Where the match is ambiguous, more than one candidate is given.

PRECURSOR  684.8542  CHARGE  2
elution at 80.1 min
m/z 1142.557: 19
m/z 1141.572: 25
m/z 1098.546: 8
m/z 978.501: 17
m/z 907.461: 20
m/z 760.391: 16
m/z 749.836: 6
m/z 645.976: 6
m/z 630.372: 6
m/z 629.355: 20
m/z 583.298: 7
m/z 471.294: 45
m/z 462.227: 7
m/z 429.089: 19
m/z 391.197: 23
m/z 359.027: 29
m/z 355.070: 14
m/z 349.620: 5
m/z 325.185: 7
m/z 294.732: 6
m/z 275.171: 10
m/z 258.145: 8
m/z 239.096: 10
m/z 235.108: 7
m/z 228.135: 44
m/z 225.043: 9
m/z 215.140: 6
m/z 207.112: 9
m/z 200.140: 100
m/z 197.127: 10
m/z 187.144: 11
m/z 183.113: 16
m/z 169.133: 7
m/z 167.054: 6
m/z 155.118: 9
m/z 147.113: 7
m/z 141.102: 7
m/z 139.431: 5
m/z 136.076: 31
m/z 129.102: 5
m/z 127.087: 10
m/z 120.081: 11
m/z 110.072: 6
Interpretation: NIYAFMGTPVQK
Confidence: firm
Not ruled out: n/a
Elemental formula: C63H97N15O17S; Monoisotopic mass: 1367.6908 Da; Share of listed intensity explained: 66%; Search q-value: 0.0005; From protein: Proliferation marker protein Ki-67 (MKI67, P46013); Residues: 1550-1561; Observed mass: 1367.694 Da
Interpreted peaks:
imm F 120.081
y1-H2O 129.102
imm Y 136.076
y1 147.113
internal PV-CO 169.133
internal PV 197.127
a2 200.140
internal YA-CO 207.112
b2 228.135
internal YA 235.108
y2-NH3 258.145
y2 275.171
internal PVQ 325.185
b3 391.197
b4 462.227
y4 471.294
y6 629.355
y7 760.391
y8 907.461
y9 978.501
y10 1141.572

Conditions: Sample species: Homo sapiens. Experimental condition: strain: SNU-1; material: cells; health: stomach cancer; fraction: fraction 7. The protein sample was treated with trypsin for digestion. Tandem mass spectra were obtained on Q Exactive by means of HCD fragmentation.